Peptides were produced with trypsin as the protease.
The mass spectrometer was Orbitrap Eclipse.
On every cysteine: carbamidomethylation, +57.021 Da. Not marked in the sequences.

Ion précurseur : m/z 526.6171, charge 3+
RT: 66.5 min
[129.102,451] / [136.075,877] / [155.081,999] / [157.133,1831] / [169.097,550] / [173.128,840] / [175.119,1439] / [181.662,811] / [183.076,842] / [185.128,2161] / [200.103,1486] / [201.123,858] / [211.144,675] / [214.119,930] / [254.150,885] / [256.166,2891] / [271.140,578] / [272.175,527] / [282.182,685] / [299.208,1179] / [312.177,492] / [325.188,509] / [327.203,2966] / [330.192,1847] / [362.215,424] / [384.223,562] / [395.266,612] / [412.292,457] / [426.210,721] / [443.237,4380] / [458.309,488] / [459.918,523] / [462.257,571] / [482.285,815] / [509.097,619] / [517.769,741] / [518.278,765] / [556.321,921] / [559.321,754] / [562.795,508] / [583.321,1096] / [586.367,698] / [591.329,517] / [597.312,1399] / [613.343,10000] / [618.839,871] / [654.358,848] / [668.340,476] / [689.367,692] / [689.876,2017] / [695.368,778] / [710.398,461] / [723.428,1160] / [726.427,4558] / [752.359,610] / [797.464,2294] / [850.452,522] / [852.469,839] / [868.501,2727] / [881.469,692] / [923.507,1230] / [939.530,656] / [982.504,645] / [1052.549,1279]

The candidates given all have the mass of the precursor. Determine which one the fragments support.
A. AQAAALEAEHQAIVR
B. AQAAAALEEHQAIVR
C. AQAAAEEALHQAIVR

Selected: A, AQAAALEAEHQAIVR. For the b and y ions, the match counts are 15 for A, 12 for B and 11 for C.

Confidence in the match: confident
Fragment matches: y1 at 175.119 | b2-NH3 at 183.076 | b2 at 200.103 | AAA internal at 214.119 | AAL internal at 256.166 | b3 at 271.140 | AAAL internal at 327.203 | y6++ at 362.215 | y4 at 458.309 | y8++ at 462.257 | y9-H2O++ at 517.769 | y10++ at 583.321 | y5 at 586.367 | y11++ at 618.839 | y12++ at 654.358 | y13++ at 689.876 | y6 at 723.428 | y7 at 852.469 | y8 at 923.507 | y9 at 1052.549